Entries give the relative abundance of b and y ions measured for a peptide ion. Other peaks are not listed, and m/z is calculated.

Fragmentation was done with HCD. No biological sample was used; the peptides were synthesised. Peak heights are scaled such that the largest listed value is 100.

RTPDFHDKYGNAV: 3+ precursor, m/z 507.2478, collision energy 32
118.086|22 (y1), 189.123|17 (y2), 235.622|1 (b4^2), 258.156|3 (b2), 303.166|1 (y3),
309.156|1 (b5^2), 377.685|8 (b6^2), 435.199|15 (b7^2), 452.220|17 (y8^2), 470.236|100 (b4),
499.246|9 (b8^2), 523.251|2 (y5), 525.754|19 (y9^2), 580.778|7 (b9^2), 583.267|5 (y10^2),
609.289|22 (b10^2), 617.304|26 (b5), 631.794|1 (y11^2), 651.346|3 (y6), 666.310|16 (b11^2),
701.829|17 (b12^2), 754.363|5 (b6), 766.373|11 (y7), 869.390|7 (b7), 903.432|2 (y8),
997.485|1 (b8)

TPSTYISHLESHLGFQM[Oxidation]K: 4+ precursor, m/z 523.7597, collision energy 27
147.113|3 (y1), 199.108|38 (b2), 286.140|5 (b3), 294.148|5 (y2), 313.652|1 (y5^2),
370.194|19 (y6^2), 387.187|2 (b4), 402.538|1 (y10^3), 422.207|3 (y3), 438.723|3 (y7^2),
444.217|7 (b8^2), 448.224|9 (y11^3), 451.886|11 (b12^3), 477.235|8 (y12^3), 482.239|14 (y8^2),
489.581|5 (b13^3), 500.759|2 (b9^2), 508.588|4 (b14^3), 514.929|6 (y13^3), 546.761|8 (y9^2),
550.251|4 (b5), 557.611|2 (b15^3), 565.280|3 (b10^2), 569.275|38 (y4), 569.284|38 (y14^3),
600.297|5 (b16^3), 602.966|24 (y15^3), 603.303|47 (y10^2), 608.796|3 (b11^2), 626.297|65 (y5),
631.977|100 (y16^3), 649.309|2 (b17^3), 663.335|15 (b6), 664.328|48 (y17^3), 671.832|12 (y11^2),
677.325|13 (b12^2), 715.348|25 (y12^2), 739.381|11 (y6), 750.367|2 (b7), 771.890|13 (y13^2),
835.912|1 (b15^2), 853.422|12 (y14^2), 876.440|1 (y7), 903.946|3 (y15^2), 947.462|3 (y16^2),
963.472|1 (y8), 1092.514|1 (y9), 1216.584|1 (b11)

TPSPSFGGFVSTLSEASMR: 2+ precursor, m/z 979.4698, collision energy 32
175.119|13 (y1), 199.108|39 (b2), 286.140|20 (b3), 306.159|5 (y2), 393.191|7 (y3),
464.229|16 (y4), 470.225|6 (b5), 593.271|13 (y5), 617.293|6 (b6), 674.314|6 (b7),
680.303|27 (y6), 793.387|20 (y7), 836.904|79 (y16^2), 878.404|5 (b9), 880.420|17 (y17^2),
894.435|22 (y8), 928.946|17 (y18^2), 981.467|88 (y9), 1080.535|56 (y10), 1227.604|28 (y11),
1284.625|42 (y12), 1341.647|100 (y13), 1488.715|43 (y14), 1575.747|33 (y15), 1672.800|55 (y16),
1759.832|36 (y17)

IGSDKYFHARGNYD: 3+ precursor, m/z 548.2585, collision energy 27
134.045|7 (y1), 171.113|6 (b2), 258.145|1 (b3), 297.108|2 (y2), 373.172|1 (b4),
416.688|4 (y7^2), 474.732|3 (b8^2), 490.223|1 (y8^2), 571.754|2 (y9^2), 588.301|1 (b10^2),
624.274|2 (y5), 635.802|7 (y10^2), 664.330|1 (b6), 673.834|10 (b12^2), 693.315|5 (y11^2),
695.311|9 (y6), 736.831|21 (y12^2), 755.365|6 (b13^2), 765.342|100 (y13^2), 811.398|2 (b7),
832.370|5 (y7), 979.438|5 (y8), 1142.501|3 (y9)

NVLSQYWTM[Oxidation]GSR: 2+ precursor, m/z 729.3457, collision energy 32
175.119|14 (y1), 214.119|100 (b2), 262.151|6 (y2), 319.172|10 (y3), 327.203|38 (b3),
414.235|6 (b4), 466.208|11 (y4), 522.732|1 (y8^2), 542.293|2 (b5), 567.255|27 (y5),
705.357|4 (b6), 753.335|37 (y6), 916.398|40 (y7), 1044.457|18 (y8), 1131.489|56 (y9),
1244.573|35 (y10)

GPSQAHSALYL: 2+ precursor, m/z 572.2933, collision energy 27
132.102|20 (y1), 155.081|3 (b2), 242.114|2 (b3), 295.165|52 (y2), 368.672|2 (b8^2),
370.172|1 (b4), 408.249|2 (y3), 425.214|15 (b9^2), 441.209|4 (b5), 506.746|21 (b10^2),
578.268|5 (b6), 665.300|3 (b7), 703.377|2 (y6), 736.337|18 (b8), 774.414|2 (y7),
849.421|100 (b9), 902.473|2 (y8), 989.505|6 (y9), 1012.485|37 (b10)

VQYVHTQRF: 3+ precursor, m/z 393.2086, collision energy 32
166.086|14 (y1), 228.134|11 (b2), 322.187|7 (y2), 344.680|83 (y5^2), 391.198|6 (b3),
394.214|16 (y6^2), 450.246|23 (y3), 475.746|6 (y7^2), 551.294|99 (y4), 688.353|100 (y5),
787.421|39 (y6), 950.484|6 (y7)

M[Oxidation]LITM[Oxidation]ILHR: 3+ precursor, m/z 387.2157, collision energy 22
156.593|2 (y2^2), 175.119|32 (y1), 213.135|9 (y3^2), 261.127|19 (b2), 269.677|6 (y4^2),
312.178|66 (y2), 343.194|21 (y5^2), 374.211|15 (b3), 393.718|100 (y6^2), 425.262|53 (y3),
450.260|95 (y7^2), 475.258|4 (b4), 506.802|32 (y8^2), 538.346|24 (y4), 622.294|7 (b5),
685.381|15 (y5), 735.378|5 (b6), 786.429|10 (y6)

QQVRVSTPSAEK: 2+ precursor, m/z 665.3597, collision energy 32
147.113|100 (y1), 257.124|12 (b2), 276.155|65 (y2), 347.193|37 (y3), 400.225|52 (b7^2),
492.267|16 (b9^2), 531.277|71 (y5), 719.357|13 (y7), 799.442|70 (b7), 983.527|27 (b9),
1054.564|57 (b10), 1183.607|83 (b11)

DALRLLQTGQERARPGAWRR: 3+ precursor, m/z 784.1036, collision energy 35
175.119|100 (y1), 187.071|4 (b2), 300.155|2 (b3), 331.220|1 (y2), 371.709|1 (y6^2),
456.257|6 (b4), 485.278|3 (y8^2), 563.329|5 (y9^2), 569.341|1 (b5), 627.850|1 (y10^2),
691.381|4 (b12^2), 691.879|2 (y11^2), 726.900|2 (b13^2), 742.411|4 (y6), 804.950|3 (b14^2),
810.483|2 (b7), 853.476|2 (b15^2), 917.506|1 (b17^2), 948.027|2 (y16^2), 1088.596|5 (b19^2),
1225.654|1 (b11)

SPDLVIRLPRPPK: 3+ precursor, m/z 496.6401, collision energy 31
122.586|1 (y2^2), 147.113|1 (y1), 185.092|9 (b2), 244.166|1 (y2), 300.119|6 (b3),
341.218|2 (y3), 391.232|1 (b7^2), 413.203|1 (b4), 432.282|2 (y7^2), 488.824|7 (y8^2),
496.300|3 (b9^2), 512.271|1 (b5), 538.359|21 (y9^2), 574.351|1 (b10^2), 594.372|4 (y5),
594.901|39 (y10^2), 652.414|100 (y11^2), 700.940|25 (y12^2), 707.456|1 (y6)

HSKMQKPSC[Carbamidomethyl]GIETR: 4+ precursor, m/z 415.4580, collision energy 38
175.119|55 (y1), 177.100|1 (b3^2), 225.098|27 (b2), 276.167|51 (y2), 353.193|6 (b3),
368.176|2 (y6^2), 370.697|6 (b6^2), 405.209|100 (y3), 484.234|3 (b4), 518.293|16 (y4),
571.266|5 (b10^2), 575.315|22 (y5), 612.292|10 (b5), 735.345|4 (y6), 740.387|4 (b6),
822.377|2 (y7), 919.430|5 (y8)

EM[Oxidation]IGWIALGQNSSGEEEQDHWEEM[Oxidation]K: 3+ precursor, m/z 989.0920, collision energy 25
277.085|16 (b2), 390.169|6 (b3), 447.191|4 (b4), 552.233|4 (y4), 633.270|5 (b5),
817.391|4 (b7), 875.372|4 (y6), 925.860|11 (y15^2), 1018.400|70 (y17^2), 1074.942|31 (y18^2),
1110.461|100 (y19^2), 1167.003|62 (y20^2), 1260.043|15 (y21^2), 1288.553|37 (y22^2), 1345.095|24 (y23^2)